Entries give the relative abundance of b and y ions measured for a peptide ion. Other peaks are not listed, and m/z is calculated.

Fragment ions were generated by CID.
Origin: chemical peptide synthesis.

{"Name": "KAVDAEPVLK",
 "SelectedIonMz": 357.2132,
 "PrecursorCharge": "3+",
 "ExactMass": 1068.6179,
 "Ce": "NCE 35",
 "peaks": [[147.113, 8, "y1"], [180.136, 1, "y3++"], [200.139, 1, "b2"], [207.621, 1, "b4++"], [228.663, 74, "y4++"], [243.140, 7, "b5++"], [260.197, 4, "y2"], [299.208, 15, "b3"], [307.661, 43, "b6++"], [359.265, 1, "y3"], [386.216, 3, "y7++"], [405.721, 3, "b8++"], [414.235, 10, "b4"], [435.750, 2, "y8++"], [456.318, 100, "y4"], [462.263, 5, "b9++"], [471.269, 5, "y9++"], [485.272, 65, "b5"], [585.361, 6, "y5"], [614.314, 25, "b6"], [656.398, 1, "y6"], [711.367, 1, "b7"], [771.425, 1, "y7"], [810.436, 1, "b8"]]}

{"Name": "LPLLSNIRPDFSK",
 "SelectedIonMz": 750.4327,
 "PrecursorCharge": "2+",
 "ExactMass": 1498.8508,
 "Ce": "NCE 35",
 "peaks": [[211.144, 1, "b2"], [234.145, 2, "y2"], [324.228, 15, "b3"], [375.201, 1, "y6++"], [381.213, 25, "y3"], [437.312, 5, "b4"], [454.290, 1, "b8++"], [488.764, 1, "y8++"], [496.240, 3, "y4"], [502.816, 1, "b9++"], [524.344, 2, "b5"], [532.280, 3, "y9++"], [560.330, 4, "b10++"], [588.822, 15, "y10++"], [593.293, 31, "y5"], [633.864, 3, "b11++"], [638.387, 7, "b6"], [645.364, 18, "y11++"], [677.380, 17, "b12++"], [693.891, 100, "y12++"], [749.394, 1, "y6"], [751.471, 1, "b7"], [862.478, 11, "y7"], [907.572, 36, "b8"], [976.521, 22, "y8"], [1004.625, 1, "b9"], [1063.553, 67, "y9"], [1119.652, 54, "b10"], [1176.637, 27, "y10"], [1266.720, 10, "b11"], [1289.721, 18, "y11"], [1353.753, 11, "b12"], [1386.774, 2, "y12"]]}

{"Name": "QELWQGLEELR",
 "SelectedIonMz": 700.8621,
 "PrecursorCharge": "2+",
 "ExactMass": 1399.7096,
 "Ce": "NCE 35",
 "peaks": [[258.108, 6, "b2"], [288.203, 12, "y2"], [330.190, 1, "y5++"], [371.193, 13, "b3"], [417.246, 15, "y3"], [422.730, 1, "y7++"], [515.769, 18, "y8++"], [546.288, 39, "y4"], [557.272, 9, "b4"], [572.311, 8, "y9++"], [636.833, 1, "y10++"], [659.372, 9, "y5"], [685.330, 8, "b5"], [716.394, 100, "y6"], [742.352, 1, "b6"], [844.452, 62, "y7"], [855.436, 4, "b7"], [984.479, 3, "b8"], [1030.532, 29, "y8"], [1113.521, 3, "b9"], [1143.616, 19, "y9"], [1226.605, 3, "b10"], [1272.658, 1, "y10"]]}

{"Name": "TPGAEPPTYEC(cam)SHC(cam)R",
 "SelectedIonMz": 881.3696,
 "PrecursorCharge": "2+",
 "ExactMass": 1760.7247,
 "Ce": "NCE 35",
 "peaks": [[327.166, 2, "b4"], [335.150, 1, "y2"], [456.209, 25, "b5"], [472.209, 3, "y3"], [506.192, 1, "y7++"], [553.262, 2, "b6"], [559.241, 6, "y4"], [605.242, 1, "y9++"], [650.314, 1, "b7"], [653.769, 100, "y10++"], [718.290, 7, "y11++"], [719.271, 9, "y5"], [751.362, 2, "b8"], [782.319, 49, "y13++"], [794.314, 4, "b14++"], [830.846, 4, "y14++"], [848.314, 11, "y6"], [914.425, 3, "b9"], [1011.377, 2, "y7"], [1043.468, 5, "b10"], [1112.425, 3, "y8"], [1203.499, 2, "b11"], [1209.478, 10, "y9"], [1290.531, 1, "b12"], [1306.530, 93, "y10"], [1435.573, 2, "y11"], [1506.610, 1, "y12"], [1563.631, 3, "y13"]]}

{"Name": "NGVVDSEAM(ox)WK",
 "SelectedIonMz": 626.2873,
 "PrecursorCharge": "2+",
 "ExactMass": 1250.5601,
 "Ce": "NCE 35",
 "peaks": [[172.072, 1, "b2"], [271.140, 45, "b3"], [333.192, 5, "y2"], [370.208, 9, "b4"], [384.173, 1, "y6++"], [441.687, 1, "y7++"], [480.228, 7, "y3"], [485.235, 5, "b5"], [491.221, 2, "y8++"], [551.265, 10, "y4"], [569.266, 6, "y10++"], [572.267, 3, "b6"], [680.307, 5, "y5"], [701.310, 5, "b7"], [767.339, 11, "y6"], [882.366, 39, "y7"], [919.383, 6, "b9"], [981.435, 100, "y8"], [1080.503, 3, "y9"], [1105.462, 4, "b10"], [1137.525, 1, "y10"]]}